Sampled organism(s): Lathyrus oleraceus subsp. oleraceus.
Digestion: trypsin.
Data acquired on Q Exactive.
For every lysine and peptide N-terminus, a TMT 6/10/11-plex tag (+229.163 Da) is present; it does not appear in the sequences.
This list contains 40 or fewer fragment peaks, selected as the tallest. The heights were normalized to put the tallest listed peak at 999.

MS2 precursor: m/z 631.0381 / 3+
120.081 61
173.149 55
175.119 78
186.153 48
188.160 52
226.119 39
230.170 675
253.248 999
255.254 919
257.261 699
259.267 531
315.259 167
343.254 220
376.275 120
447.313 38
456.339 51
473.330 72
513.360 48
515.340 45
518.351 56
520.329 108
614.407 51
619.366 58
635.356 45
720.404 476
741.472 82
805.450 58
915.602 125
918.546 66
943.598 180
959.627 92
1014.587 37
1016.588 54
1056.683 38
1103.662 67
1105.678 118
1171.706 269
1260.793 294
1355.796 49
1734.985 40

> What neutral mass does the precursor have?
The calculation (m/z − 1.00728) × 3 returns 1890.092 Da.

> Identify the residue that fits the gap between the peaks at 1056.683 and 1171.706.
The observed gap, 115.023, agrees with the residue mass of aspartate (D), 115.027.

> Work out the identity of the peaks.
175.119 -> y1 +R, 720.404 -> y6, 343.254 -> b1 +I, 943.598 -> b4 +KNE, 1056.683 -> b5 +I, 1171.706 -> b6 +D, 1355.796 -> b8 +PS, 520.329 -> b5-17^2+, 315.259 -> a1, 915.602 -> a4, 120.081 -> F immonium, 230.170 -> cleaved tag

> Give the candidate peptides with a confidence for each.
IKNEIDPSLTFR (high)
Another precursor seems to contribute: LLGLDSGK/2 at m/z 630.90, with 376.275 -> y1, 456.339 -> b2, 513.360 -> b3, 635.356 -> y4, 741.472 -> b5, 918.546 -> y7